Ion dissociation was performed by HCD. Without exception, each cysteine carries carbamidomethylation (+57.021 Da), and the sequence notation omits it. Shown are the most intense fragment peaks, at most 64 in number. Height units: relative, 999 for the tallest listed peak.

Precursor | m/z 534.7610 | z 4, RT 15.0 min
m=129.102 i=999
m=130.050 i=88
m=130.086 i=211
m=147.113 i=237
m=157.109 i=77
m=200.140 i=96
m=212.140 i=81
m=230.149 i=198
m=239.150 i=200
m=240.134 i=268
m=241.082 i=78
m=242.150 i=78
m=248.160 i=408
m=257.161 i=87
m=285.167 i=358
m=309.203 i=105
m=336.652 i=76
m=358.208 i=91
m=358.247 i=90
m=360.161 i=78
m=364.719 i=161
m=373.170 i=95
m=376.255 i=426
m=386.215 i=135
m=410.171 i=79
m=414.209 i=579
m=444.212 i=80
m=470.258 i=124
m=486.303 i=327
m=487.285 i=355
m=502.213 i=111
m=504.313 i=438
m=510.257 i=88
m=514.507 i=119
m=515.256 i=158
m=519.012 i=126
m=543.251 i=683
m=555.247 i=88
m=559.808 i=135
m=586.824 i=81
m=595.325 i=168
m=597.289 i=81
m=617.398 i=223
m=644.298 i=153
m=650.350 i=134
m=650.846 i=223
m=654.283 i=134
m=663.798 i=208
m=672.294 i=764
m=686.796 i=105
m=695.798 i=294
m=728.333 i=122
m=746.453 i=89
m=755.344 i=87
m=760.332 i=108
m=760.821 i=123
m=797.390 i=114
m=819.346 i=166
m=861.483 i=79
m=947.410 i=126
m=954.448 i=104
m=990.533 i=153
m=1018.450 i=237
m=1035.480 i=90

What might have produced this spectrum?
RQEEEM[Oxidation]QAKEDELQKTK
Match confidence: 0.99
Close rivals: n/a

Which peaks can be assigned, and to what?
m/z 147.11: y1
m/z 248.16: y2
m/z 376.26: y3
m/z 504.31: y4
m/z 617.40: y5
m/z 309.20: y5++
m/z 559.81: y9++
m/z 595.33: y10++
m/z 797.39: y13++
m/z 285.17: b2
m/z 414.21: b3
m/z 543.25: b4
m/z 672.29: b5
m/z 336.65: b5++
m/z 410.17: b6++
m/z 695.80: b11++
m/z 129.10: y1-H2O
m/z 130.09: y1-NH3
m/z 230.15: y2-H2O
m/z 358.25: y3-H2O
m/z 486.30: y4-H2O
m/z 487.29: y4-NH3
m/z 364.72: y6-H2O++
m/z 650.35: y11-H2O++
m/z 650.85: y11-NH3++
m/z 654.28: b5-H2O
m/z 686.80: b11-H2O++
m/z 386.22: a3
m/z 515.26: a4
m/z 644.30: a5
m/z 200.14: int. AK
m/z 242.15: int. LQ
m/z 257.16: int. QK
m/z 358.21: int. QKT
m/z 373.17: int. KED
m/z 444.21: int. AKED
m/z 502.21: int. KEDE

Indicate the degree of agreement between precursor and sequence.
The computed m/z is 534.7614; the error is therefore -0.7 ppm.

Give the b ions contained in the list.
b2, b3, b4, b5, b6 and b11.